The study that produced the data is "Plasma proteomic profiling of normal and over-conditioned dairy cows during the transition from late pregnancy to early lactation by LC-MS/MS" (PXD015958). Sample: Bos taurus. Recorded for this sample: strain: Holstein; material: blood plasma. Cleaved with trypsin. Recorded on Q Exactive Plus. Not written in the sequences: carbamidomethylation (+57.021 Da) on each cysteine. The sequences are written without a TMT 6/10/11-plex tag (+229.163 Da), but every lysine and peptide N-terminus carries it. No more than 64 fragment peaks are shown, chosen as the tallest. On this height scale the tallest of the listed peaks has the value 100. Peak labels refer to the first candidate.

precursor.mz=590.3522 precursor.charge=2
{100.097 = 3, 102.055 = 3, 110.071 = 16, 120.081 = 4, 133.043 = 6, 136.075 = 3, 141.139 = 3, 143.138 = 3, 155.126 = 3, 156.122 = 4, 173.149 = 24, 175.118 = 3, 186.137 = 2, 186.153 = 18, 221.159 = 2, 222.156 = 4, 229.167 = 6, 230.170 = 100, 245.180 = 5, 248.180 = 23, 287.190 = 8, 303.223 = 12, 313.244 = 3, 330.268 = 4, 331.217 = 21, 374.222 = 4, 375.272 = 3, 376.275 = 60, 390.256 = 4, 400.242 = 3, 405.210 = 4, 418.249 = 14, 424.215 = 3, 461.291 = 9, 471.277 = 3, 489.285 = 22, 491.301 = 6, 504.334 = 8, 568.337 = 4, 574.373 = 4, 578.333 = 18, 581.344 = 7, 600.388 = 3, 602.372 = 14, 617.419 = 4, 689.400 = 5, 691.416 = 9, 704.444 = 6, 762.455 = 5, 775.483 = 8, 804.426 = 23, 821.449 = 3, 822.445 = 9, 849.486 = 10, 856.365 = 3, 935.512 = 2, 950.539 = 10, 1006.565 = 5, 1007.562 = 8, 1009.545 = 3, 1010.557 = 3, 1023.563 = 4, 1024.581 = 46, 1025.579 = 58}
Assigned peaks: 376.275 is y1 +K, 491.301 is y2 +D, 578.333 is y3 +S, 691.416 is y4 +L, 762.455 is y5 +A, 849.486 is y6 +S, 331.217 is b1 +T, 418.249 is b2 +S, 489.285 is b3 +A, 602.372 is b4 +L, 689.400 is b5 +S, 804.426 is b6 +D, 400.242 is b2-H2O, 471.277 is b3-H2O, 303.223 is a1, 390.256 is a2, 461.291 is a3, 574.373 is a4, 581.344 is precursor-H2O++, 230.170 is intact tag
Plausible peptides:
1. TSALSDK 0.99
Modified residues: only the fixed ones
Formula: C45[13C]8H92N10[15N]2O17
Theoretical neutral mass: 1178.6912 Da
Share of listed intensity explained: 50%
Cleavages seen: 6 of 6
Observed mass: 1178.690 Da
Order taken from the database: none